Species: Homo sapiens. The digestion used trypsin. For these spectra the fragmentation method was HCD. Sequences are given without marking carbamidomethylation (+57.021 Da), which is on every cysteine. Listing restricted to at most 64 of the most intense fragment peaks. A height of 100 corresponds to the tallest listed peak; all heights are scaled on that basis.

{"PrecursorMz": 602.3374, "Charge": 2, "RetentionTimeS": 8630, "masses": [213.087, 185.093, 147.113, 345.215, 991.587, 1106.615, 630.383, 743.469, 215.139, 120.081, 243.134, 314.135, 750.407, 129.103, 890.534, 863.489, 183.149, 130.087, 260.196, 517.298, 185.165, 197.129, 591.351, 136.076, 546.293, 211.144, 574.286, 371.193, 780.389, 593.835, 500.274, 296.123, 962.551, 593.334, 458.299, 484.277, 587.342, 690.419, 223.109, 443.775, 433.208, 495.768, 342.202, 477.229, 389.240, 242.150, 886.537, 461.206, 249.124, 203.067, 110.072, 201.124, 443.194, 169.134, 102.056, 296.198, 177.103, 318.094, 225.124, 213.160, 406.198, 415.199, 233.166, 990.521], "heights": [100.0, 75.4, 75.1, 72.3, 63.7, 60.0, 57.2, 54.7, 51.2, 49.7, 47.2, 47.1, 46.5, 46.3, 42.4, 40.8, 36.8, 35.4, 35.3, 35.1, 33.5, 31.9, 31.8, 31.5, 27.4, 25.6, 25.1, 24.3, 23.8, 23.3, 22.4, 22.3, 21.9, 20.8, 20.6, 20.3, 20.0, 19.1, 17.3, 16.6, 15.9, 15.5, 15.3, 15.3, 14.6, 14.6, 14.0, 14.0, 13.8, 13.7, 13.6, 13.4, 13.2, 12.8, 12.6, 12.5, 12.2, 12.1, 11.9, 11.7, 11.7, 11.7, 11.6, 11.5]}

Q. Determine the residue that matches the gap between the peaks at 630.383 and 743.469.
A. Measured gap 113.086 versus residue mass 113.084: a match to leucine or isoleucine (L/I).

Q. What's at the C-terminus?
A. K, that is, lysine.

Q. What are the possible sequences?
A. PDTFLIQEIK
Certainty: confident

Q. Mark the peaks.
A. E immonium 102.056; F immonium 120.081; y1-H2O 129.103; y1-NH3 130.087; y1 147.113; a2 185.093; b2 213.087; internal-IQ 242.150; internal-TF 249.124; y2 260.196; b3-H2O 296.123; b3 314.135; internal-IQE 371.193; y3 389.240; a4 433.208; b4-H2O 443.194; b4 461.206; internal-LIQE 484.277; y4-NH3 500.274; y4 517.298; a5 546.293; b5 574.286; precursor-H2O++ 593.334; precursor-H2O++ M+1 593.835; y5 630.383; y6 743.469; y7 890.534; y8 991.587; y9 1106.615
Another precursor seems to contribute: ELVLYEIPTK (2+), giving b2 243.134; b3 342.202; y3 345.215; y4 458.299; y5 587.342; y6 750.407; y7 863.489; y8 962.551